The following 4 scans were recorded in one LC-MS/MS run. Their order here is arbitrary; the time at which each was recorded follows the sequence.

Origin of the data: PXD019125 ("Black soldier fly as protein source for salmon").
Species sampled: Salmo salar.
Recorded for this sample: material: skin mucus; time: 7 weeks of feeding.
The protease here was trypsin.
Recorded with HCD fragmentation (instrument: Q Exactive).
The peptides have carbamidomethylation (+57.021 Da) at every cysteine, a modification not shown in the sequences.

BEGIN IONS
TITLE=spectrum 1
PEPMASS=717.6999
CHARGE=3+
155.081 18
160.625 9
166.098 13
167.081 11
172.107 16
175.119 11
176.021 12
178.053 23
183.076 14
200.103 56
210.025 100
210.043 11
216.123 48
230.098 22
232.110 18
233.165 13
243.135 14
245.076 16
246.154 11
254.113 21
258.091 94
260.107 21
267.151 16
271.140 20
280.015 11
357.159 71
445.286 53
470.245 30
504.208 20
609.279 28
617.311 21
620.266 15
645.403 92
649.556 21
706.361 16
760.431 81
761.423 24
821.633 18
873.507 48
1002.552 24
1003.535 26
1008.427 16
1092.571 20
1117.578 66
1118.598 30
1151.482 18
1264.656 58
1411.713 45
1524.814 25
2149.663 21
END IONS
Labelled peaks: 175.119 y1 +R | 246.154 y2 +A | 445.286 y4 +AK | 645.403 y6 +SI | 760.431 y7 +D | 873.507 y8 +L | 1002.552 y9 +E | 1117.578 y10 +D | 1264.656 y11 +F | 1411.713 y12 +F | 706.361 y12++ | 1524.814 y13 +L | 200.103 b2 +QA | 271.140 b3 +A | 183.076 b2-NH3 | 254.113 b3-NH3 | 609.279 b6-H2O | 172.107 a2 | 232.110 int(CV-CO) | 243.135 int(EL) | 245.076 int(DE) | 258.091 int(PC) | 260.107 int(CV) | 357.159 int(PCV) | 470.245 int(PCVL) | 617.311 int(PCVLF)
Peptide: QAAPCVLFFDELDSIAKAR
Match confidence: near certain, 99%
Eluted at 59.2 min

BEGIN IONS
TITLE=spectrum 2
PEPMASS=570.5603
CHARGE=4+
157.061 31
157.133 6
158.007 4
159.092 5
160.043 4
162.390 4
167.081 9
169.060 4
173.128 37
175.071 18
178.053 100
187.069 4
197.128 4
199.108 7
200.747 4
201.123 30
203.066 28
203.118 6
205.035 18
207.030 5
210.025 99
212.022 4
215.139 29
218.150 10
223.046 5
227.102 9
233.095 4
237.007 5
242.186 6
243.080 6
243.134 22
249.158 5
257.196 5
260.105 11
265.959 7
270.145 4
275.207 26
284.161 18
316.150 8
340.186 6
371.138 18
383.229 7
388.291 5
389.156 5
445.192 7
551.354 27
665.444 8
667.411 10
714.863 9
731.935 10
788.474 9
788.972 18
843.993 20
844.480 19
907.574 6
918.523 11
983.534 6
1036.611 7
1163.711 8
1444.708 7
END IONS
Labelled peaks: 275.207 y2 +KK | 388.291 y3 +L | 551.354 y4 +Y | 1163.711 y9 | 667.411 y11++ +GL | 731.935 y12++ +E | 788.474 y13++ +I | 203.066 b2 +SD | 316.150 b3 +L | 445.192 b4 +E | 257.196 y2-H2O | 843.993 y14-NH3++ | 175.071 a2
Peptide: SDLEMQIEGLKEELIYLKK
Match confidence: near certain, 99%
Eluted at 51.1 min

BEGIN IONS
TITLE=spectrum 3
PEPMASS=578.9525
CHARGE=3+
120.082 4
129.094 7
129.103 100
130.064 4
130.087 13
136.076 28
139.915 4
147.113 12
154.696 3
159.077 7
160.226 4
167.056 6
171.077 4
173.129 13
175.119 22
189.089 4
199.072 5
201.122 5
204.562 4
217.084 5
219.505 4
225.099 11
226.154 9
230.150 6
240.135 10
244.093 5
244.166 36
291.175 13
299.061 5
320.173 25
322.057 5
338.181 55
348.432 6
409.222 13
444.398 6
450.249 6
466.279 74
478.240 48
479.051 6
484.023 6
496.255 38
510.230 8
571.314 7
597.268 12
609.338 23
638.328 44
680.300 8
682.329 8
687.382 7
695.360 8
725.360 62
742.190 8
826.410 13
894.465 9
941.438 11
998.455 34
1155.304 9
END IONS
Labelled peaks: 147.113 y1 +K | 466.279 y3 +YR | 638.328 y5 +GD | 725.360 y6 +S | 826.410 y7 +T | 941.438 y8 +D | 998.455 y9 +G | 201.122 b2 +SL | 338.181 b3 +H | 496.255 b5 +SA | 609.338 b6 +I | 129.103 y1-H2O | 130.087 y1-NH3 | 320.173 b3-H2O | 478.240 b5-H2O | 173.129 a2 | 159.077 int(SA) | 171.077 int(TS-H2O) | 189.089 int(TS) | 199.072 int(DT-H2O) | 217.084 int(DT) | 225.099 int(HS) | 409.222 int(LHSA) | 136.076 immonium Y
Peptide: SLHSAIQGDTSGDYRK
Match confidence: near certain, 99%
Eluted at 16.2 min

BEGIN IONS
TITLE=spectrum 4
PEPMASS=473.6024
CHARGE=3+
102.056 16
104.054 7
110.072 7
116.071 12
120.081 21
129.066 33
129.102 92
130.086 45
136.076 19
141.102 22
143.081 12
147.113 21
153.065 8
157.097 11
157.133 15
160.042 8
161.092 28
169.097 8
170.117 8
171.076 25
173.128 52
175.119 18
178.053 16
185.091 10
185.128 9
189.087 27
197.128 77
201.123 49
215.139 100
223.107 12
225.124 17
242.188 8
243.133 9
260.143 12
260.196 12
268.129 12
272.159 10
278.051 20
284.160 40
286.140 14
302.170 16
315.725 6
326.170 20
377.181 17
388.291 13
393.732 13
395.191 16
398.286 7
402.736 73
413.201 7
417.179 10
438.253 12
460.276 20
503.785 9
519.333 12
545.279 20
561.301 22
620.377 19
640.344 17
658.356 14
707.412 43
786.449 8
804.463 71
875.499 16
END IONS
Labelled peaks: 147.113 y1 +K | 260.196 y2 +I | 388.291 y3 +K | 519.333 y4 +M | 620.377 y5 +T | 707.412 y6 +S | 804.463 y7 +P | 402.736 y7++ | 875.499 y8 +A | 438.253 y8++ | 243.133 b2 +EI | 129.102 y1-H2O | 130.086 y1-NH3 | 242.188 y2-H2O | 786.449 y7-H2O | 393.732 y7-H2O++ | 225.124 b2-H2O | 326.170 b3-H2O | 413.201 b4-H2O | 102.056 a1 | 215.139 a2 | 268.129 int(PST-H2O) | 272.159 int(SLA) | 284.160 int(ITS-H2O) | 286.140 int(PST) | 302.170 int(ITS) | 417.179 int(PSTM) | 658.356 int(PSTMKI) | 104.054 immonium M
Peptide: EITSLAPSTMKIK
Match confidence: near certain, 99%
Eluted at 29.3 min